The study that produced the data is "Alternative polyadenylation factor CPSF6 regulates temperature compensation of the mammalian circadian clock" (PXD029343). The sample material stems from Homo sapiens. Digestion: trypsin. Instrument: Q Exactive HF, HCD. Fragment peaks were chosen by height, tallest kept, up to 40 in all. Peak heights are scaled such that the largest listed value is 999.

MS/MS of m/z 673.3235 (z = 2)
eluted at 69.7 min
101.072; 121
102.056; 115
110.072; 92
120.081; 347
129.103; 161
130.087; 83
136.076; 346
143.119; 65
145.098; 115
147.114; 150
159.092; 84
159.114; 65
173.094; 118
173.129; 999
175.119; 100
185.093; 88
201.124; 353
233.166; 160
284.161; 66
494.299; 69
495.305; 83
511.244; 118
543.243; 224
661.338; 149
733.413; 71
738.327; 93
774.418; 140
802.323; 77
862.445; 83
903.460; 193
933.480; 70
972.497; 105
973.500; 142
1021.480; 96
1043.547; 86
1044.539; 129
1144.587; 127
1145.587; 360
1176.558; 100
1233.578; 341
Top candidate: FLPSVFM(+15.99)DAM(+15.99)R - 90%
Modifications: oxidation on M7 and oxidation on M10
Precursor mass error: +8.8 ppm
Intensity explained: 21%
Bond coverage: 3 of 10
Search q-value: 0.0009
Protein: DnaJ homolog subfamily C member 13 (DNAJC13, O75165)
Protein positions: 1899-1909
Neutral mass: 1344.632 Da
Stretches of unproven order: F1-L2, P3-V5, F6-M10
Fragment annotation:
101.072; 121 [n/a]
102.056; 115 [n/a]
110.072; 92 [n/a]
120.081; 347 [immonium F]
129.103; 161 [n/a]
130.087; 83 [n/a]
136.076; 346 [n/a]
143.119; 65 [n/a]
145.098; 115 [n/a]
147.114; 150 [n/a]
159.092; 84 [n/a]
159.114; 65 [n/a]
173.094; 118 [n/a]
173.129; 999 [n/a]
175.119; 100 [y1]
185.093; 88 [n/a]
201.124; 353 [n/a]
233.166; 160 [a2]
284.161; 66 [n/a]
494.299; 69 [n/a]
495.305; 83 [n/a]
511.244; 118 [y9-CH4SO^2+]
543.243; 224 [y9^2+]
661.338; 149 [n/a]
733.413; 71 [n/a]
738.327; 93 [y6-CH4SO]
774.418; 140 [b7-CH4SO]
802.323; 77 [y6]
862.445; 83 [n/a]
903.460; 193 [n/a]
933.480; 70 [n/a]
972.497; 105 [n/a]
973.500; 142 [n/a]
1021.480; 96 [y9-CH4SO]
1043.547; 86 [n/a]
1044.539; 129 [n/a]
1144.587; 127 [n/a]
1145.587; 360 [n/a]
1176.558; 100 [n/a]
1233.578; 341 [n/a]